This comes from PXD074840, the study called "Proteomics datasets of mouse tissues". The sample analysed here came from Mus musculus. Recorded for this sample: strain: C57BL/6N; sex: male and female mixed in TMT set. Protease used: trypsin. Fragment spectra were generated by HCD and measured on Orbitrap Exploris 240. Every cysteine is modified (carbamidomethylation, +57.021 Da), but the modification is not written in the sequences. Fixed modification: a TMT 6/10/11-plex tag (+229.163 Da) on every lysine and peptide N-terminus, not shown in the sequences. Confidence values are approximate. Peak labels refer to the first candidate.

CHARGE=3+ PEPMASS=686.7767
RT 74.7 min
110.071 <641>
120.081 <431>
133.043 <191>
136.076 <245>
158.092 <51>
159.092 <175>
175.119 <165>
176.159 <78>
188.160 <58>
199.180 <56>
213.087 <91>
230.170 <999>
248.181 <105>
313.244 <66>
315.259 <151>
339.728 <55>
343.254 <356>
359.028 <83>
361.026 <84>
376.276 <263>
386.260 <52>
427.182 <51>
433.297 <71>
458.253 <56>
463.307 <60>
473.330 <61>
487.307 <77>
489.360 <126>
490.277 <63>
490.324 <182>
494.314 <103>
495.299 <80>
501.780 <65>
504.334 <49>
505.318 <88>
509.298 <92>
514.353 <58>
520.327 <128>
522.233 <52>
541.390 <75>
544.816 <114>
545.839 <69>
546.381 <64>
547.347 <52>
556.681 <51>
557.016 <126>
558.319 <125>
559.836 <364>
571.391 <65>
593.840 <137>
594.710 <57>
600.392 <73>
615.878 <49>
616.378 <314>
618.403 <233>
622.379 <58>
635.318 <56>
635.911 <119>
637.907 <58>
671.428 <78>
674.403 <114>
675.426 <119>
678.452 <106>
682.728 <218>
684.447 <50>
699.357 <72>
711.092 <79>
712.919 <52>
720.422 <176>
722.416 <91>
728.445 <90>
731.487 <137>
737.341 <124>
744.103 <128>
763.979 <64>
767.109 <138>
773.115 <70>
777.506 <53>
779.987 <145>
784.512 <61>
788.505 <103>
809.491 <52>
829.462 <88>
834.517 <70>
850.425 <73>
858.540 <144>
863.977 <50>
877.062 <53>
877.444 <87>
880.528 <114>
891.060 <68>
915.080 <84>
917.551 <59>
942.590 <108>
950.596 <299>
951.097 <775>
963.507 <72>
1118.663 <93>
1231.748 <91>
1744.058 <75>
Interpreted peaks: y1 = 376.276; y2 = 505.318; y3 = 618.403; y4 = 675.426; y5 = 788.505; y6 = 917.551; y7²⁺ = 637.907; y11²⁺ = 858.540; b1 = 343.254; b4 = 671.428; b5 = 784.512; b6²⁺ = 571.391; b7²⁺ = 635.911; b10²⁺ = 777.506; y2-H2O = 487.307; y3-H2O = 600.392; a1 = 315.259; intact tag = 230.170
Possible peptides: {"INTIIKELGLEK": "secure, 99%"}
Modified residues: only the fixed ones; Formula: C86[13C]12H171N18[15N]3O25; Monoisotopic mass: 2057.3069 Da; Bond coverage: 9 of 11; Species: Mus musculus; Measured neutral mass: 2057.308 Da; Order taken from the database: N2-I4